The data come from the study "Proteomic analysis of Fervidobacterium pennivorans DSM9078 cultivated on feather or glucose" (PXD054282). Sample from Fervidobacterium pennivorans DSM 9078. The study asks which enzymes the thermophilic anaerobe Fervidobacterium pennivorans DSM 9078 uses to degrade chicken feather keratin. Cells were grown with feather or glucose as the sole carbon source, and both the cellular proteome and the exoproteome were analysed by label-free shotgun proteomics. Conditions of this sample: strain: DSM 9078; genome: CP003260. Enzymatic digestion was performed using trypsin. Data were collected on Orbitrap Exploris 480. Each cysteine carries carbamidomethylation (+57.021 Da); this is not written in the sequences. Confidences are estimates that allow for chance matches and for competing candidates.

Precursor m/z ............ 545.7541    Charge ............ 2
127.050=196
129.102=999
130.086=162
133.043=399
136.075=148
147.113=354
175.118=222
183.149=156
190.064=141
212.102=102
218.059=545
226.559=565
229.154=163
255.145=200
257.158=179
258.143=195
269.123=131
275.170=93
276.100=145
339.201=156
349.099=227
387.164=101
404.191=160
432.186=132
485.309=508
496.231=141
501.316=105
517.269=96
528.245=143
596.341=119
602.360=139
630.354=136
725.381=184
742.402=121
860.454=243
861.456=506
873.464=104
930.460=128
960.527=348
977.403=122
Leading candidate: CGMQEPLQK - 99%
Chemical formula: C44H75N13O15S2
Theoretical neutral mass: 1089.4947 Da
Precursor mass error: -1.0 ppm
Matched intensity: 49%
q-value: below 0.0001
Protein: DUF3798 domain-containing protein (Ferpe_1690, H9UE05)
Protein positions: 228-236
Observed mass: 1089.494 Da
Peptide ends: one end was not made by the enzyme
Order taken from the database: Q4-E5, P6-L7
Fragment ions: 129.10 is y1-H2O | 130.09 is y1-NH3 | 133.04 is a1 | 147.11 is y1 | 190.06 is a2 | 218.06 is b2 | 258.14 is y2-NH3 | 275.17 is y2 | 339.20 is internal-PLQ | 349.10 is b3 | 485.31 is y4 | 596.34 is y5-H2O | 725.38 is y6-NH3 | 742.40 is y6 | 873.46 is y7 | 930.46 is y8